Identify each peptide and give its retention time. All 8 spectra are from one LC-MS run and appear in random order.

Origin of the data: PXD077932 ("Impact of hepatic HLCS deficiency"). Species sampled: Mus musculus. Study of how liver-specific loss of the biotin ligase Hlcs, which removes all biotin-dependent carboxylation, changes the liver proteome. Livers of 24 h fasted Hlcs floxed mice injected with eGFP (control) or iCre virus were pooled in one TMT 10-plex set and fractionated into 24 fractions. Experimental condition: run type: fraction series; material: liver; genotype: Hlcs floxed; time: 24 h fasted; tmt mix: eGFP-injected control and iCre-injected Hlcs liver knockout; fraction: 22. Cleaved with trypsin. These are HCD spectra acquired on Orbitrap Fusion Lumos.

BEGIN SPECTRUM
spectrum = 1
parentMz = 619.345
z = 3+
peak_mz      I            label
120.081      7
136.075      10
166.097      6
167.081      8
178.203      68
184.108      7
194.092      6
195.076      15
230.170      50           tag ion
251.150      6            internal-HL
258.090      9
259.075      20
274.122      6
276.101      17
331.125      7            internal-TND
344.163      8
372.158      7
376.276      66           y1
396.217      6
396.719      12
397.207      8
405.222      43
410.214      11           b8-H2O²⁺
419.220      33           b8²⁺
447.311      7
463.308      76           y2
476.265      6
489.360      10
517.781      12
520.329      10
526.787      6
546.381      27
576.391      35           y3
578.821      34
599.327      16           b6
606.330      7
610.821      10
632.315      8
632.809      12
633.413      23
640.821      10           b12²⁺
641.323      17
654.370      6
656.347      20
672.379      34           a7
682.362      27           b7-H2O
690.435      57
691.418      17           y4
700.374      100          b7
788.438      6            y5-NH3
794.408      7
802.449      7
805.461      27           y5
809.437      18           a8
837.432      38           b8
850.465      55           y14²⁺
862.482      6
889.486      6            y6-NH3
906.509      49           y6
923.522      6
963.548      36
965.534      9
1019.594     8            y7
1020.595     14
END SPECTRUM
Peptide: RGQVTGTHLTNDISK(tmt)
Match confidence: confident
Runners-up: none found
RT (min): 30.2

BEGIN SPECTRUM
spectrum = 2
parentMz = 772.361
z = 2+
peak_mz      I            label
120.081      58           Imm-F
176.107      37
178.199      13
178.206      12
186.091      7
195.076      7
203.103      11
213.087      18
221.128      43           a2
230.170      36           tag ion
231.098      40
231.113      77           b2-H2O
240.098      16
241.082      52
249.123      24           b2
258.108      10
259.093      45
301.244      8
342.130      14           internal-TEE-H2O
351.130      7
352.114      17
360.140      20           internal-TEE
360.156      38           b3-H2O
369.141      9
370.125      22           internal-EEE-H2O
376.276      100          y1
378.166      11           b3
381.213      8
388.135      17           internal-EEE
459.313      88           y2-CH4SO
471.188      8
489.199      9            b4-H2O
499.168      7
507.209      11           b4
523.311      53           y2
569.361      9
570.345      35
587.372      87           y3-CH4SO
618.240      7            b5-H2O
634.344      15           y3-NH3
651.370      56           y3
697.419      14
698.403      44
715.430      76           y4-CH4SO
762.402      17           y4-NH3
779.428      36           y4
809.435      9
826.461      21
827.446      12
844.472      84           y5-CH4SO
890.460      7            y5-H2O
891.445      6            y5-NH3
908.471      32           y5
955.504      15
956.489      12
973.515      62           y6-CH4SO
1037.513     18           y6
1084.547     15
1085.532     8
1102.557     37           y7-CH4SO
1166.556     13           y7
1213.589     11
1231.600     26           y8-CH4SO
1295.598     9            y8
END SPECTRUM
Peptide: FTEEEEQQM(ox)K(tmt)
Match confidence: confident
Runners-up: none found
RT (min): 23.6

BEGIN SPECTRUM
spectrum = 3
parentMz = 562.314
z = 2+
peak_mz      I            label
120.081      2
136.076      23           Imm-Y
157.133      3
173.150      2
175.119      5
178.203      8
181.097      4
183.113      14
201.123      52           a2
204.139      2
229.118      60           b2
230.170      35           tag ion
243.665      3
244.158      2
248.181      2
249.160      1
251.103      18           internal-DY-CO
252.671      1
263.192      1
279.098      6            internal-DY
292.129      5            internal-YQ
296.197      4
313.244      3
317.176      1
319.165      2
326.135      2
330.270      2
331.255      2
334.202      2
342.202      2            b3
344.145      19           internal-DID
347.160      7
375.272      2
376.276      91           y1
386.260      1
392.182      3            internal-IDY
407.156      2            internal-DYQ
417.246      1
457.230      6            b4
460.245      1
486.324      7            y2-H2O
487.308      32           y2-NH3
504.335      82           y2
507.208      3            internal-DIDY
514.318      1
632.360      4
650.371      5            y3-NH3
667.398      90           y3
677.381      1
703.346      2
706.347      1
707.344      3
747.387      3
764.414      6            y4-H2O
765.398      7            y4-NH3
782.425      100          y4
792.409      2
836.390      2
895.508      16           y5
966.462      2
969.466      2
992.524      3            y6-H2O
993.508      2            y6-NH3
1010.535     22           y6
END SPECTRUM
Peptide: IDIDYQK(tmt)
Match confidence: confident
Runners-up: none found
RT (min): 44.3

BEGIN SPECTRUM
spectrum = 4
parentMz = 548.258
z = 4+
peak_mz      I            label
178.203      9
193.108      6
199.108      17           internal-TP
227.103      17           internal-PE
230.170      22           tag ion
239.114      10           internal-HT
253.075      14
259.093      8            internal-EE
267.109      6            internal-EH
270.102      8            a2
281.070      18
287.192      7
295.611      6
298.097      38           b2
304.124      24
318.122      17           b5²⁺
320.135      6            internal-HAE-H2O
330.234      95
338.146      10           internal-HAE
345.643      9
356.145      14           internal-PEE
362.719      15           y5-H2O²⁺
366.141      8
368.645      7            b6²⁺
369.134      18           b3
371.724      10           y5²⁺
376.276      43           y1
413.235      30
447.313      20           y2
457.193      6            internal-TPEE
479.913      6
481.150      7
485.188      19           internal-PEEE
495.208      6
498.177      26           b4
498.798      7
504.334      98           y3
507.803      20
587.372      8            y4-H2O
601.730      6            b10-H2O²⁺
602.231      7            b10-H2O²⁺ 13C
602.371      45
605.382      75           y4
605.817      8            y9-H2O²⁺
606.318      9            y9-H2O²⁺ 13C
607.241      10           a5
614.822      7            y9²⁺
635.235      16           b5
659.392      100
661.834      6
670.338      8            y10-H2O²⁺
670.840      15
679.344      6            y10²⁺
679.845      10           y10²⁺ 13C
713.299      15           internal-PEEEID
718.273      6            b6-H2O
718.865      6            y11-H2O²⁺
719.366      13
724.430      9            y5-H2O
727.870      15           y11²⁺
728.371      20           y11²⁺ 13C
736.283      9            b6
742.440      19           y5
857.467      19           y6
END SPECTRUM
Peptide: C(cam)HAEHTPEEEIDHTGAK(tmt)
Match confidence: confident
Runners-up: none found
RT (min): 24.9

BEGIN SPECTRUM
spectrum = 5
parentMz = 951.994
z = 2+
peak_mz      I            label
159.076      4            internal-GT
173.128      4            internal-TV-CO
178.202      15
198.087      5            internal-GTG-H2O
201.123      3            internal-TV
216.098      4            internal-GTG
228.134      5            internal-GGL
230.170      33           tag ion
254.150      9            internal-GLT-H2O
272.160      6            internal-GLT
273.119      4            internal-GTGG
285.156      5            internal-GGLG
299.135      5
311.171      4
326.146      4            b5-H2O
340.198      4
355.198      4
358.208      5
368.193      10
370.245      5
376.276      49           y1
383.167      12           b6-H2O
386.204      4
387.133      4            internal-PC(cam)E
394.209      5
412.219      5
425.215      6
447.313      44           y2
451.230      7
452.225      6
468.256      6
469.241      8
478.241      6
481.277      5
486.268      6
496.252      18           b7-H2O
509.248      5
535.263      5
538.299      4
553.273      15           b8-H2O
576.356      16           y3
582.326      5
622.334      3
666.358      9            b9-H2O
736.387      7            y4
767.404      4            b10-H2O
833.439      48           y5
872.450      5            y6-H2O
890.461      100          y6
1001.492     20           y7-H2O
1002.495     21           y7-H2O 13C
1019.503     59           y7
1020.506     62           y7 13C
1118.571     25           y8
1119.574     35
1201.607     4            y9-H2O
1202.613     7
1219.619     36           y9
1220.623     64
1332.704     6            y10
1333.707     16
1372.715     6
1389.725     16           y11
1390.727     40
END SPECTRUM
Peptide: GAGTGGLGLTVEGPC(cam)EAK(tmt)
Match confidence: confident
Runners-up: none found
RT (min): 53.6

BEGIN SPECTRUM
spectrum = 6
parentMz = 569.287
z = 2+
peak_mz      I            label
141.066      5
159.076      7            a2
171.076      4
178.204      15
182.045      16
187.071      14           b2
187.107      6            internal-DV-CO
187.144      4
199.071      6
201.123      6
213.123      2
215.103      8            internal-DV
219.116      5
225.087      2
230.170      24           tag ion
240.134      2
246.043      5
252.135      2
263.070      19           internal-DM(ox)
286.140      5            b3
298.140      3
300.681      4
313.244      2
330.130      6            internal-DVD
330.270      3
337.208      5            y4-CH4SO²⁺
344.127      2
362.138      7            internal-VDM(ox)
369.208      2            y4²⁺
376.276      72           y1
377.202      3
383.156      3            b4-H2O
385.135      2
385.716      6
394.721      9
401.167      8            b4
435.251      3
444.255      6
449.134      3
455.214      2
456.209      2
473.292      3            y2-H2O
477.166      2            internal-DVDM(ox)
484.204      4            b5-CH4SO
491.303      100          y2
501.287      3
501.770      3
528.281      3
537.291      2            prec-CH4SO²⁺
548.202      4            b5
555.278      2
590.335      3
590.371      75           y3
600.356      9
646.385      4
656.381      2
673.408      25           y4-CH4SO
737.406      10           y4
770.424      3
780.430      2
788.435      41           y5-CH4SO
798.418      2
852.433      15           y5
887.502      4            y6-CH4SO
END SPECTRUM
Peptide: ADVDM(ox)VDK(tmt)
Match confidence: confident
Runners-up: none found
RT (min): 25.5

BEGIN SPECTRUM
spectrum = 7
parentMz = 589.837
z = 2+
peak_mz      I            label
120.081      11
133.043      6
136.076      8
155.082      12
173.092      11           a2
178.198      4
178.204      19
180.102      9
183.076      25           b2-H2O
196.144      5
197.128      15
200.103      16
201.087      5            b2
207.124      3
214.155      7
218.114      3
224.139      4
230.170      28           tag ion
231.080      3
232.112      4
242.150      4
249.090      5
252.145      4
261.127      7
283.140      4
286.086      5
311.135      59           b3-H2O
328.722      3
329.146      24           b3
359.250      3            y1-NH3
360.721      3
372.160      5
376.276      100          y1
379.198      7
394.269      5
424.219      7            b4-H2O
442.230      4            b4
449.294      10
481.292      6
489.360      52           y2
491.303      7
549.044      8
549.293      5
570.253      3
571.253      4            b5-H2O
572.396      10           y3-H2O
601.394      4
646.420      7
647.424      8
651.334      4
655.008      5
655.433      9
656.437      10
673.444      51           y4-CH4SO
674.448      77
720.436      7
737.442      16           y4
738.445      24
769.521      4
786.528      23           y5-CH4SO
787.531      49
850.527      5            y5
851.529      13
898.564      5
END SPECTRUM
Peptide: EAQLM(ox)TLK(tmt)
Match confidence: confident
Runners-up: none found
RT (min): 37.0

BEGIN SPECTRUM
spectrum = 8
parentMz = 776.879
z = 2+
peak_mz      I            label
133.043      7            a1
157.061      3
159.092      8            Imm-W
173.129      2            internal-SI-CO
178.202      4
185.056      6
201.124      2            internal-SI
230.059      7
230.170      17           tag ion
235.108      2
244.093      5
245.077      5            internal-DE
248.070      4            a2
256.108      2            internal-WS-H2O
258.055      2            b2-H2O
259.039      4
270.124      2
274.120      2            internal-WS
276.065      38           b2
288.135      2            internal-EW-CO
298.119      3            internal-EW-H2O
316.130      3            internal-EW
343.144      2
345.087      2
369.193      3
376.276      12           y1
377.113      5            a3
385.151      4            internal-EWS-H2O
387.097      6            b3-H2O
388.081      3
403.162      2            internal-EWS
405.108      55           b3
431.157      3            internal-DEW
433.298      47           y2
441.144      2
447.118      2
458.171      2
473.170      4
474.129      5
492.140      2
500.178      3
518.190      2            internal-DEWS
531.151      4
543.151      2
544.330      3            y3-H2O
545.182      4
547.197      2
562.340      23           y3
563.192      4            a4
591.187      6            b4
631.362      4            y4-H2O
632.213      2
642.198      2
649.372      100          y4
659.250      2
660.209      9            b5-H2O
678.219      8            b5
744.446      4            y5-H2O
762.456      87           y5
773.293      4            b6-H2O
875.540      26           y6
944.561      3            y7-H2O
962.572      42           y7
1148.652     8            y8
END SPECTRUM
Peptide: C(cam)DEWSIISEGK(tmt)
Match confidence: confident
Runners-up: none found
RT (min): 60.6